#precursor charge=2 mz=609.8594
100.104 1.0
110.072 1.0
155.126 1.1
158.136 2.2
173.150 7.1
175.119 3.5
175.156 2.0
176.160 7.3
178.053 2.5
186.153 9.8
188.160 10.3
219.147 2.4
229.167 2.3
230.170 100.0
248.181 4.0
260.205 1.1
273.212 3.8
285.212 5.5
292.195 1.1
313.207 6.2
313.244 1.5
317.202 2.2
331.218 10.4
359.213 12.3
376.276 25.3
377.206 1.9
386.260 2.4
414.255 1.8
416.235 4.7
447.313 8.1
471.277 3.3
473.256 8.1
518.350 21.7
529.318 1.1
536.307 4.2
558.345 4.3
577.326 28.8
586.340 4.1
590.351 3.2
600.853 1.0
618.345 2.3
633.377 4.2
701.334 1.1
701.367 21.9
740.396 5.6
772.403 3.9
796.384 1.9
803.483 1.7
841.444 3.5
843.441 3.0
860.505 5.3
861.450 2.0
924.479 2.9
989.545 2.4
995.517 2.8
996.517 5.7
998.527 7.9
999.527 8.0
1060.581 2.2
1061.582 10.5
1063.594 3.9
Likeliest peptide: [TMT6plex]-EGGLDAAK[TMT6plex]
Estimated confidence: high
Alternatives: -
Bonds covered: 7 of 7 | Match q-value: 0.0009 | Residues whose order the peaks leave open: none
Peak assignments: 230.170: whole tag; 331.218: a1; 359.213: b1; 376.276: y1; 416.235: b2; 447.313: y2; 473.256: b3; 518.350: y3; 558.345: a4; 586.340: b4; 600.853: precursor-H2O++; 633.377: y4; 701.367: b5; 772.403: b6; 803.483: y6; 843.441: b7; 860.505: y7

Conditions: Source species: Emiliania huxleyi. Digestion protease: trypsin. The peptide ions were fragmented by HCD; the mass spectrometer was Q Exactive HF.